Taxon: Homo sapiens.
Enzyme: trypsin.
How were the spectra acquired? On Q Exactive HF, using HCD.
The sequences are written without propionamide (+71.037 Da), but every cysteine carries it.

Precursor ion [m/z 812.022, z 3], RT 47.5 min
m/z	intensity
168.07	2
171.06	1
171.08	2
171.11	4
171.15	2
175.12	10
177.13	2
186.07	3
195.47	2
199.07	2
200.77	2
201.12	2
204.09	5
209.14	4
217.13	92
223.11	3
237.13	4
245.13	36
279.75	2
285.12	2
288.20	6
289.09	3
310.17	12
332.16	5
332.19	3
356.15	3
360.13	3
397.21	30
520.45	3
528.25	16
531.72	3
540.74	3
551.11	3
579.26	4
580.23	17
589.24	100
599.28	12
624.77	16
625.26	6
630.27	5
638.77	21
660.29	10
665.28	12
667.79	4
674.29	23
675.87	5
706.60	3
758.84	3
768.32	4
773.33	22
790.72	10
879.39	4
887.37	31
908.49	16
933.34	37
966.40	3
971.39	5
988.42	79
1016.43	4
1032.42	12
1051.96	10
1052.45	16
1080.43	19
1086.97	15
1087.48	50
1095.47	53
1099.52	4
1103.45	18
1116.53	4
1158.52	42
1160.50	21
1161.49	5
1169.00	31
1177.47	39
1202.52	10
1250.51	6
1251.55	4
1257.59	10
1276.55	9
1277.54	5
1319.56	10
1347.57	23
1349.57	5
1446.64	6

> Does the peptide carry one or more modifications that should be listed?
None to report.

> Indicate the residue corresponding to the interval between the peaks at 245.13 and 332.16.
The interval measures 87.03 and matches serine (S), residue mass 87.03.

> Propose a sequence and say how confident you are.
1. PFSTEDRDNDVAVTNCAMSYK, probability 0.99

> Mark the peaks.
y_2 (310.17) | y_3 (397.21) | y_4 (528.25) | y_5 (599.28) | y_6 (773.33) | y_7 (887.37) | y_8 (988.42) | y_9 (1087.48) | y_10 (1158.52) | y_11 (1257.59) | y_15^2 (879.39) | y_18^2 (1051.96) | y_19^2 (1095.47) | y_20^2 (1169.00) | b_2 (245.13) | b_3 (332.16) | b_9^2 (531.72) | b_10 (1177.47) | b_10^2 (589.24) | b_11^2 (638.77) | b_12 (1347.57) | b_12^2 (674.29) | b_13 (1446.64) | y_8-NH3 (971.39) | b_10-H2O^2 (580.23) | b_12-H2O^2 (665.28) | a_2 (217.13) | VA internal (171.11) | VT internal (201.12) | NC internal (289.09) | NCA internal (360.13) | y_18^2 13C (1052.45)

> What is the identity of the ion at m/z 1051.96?
The peak at m/z 1051.96 is y_18^2: the last 18 residues (TEDRDNDVAVTNCAMSYK), charge 2+.

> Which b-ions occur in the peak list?
b2, b3, b9, b10, b11, b12 and b13.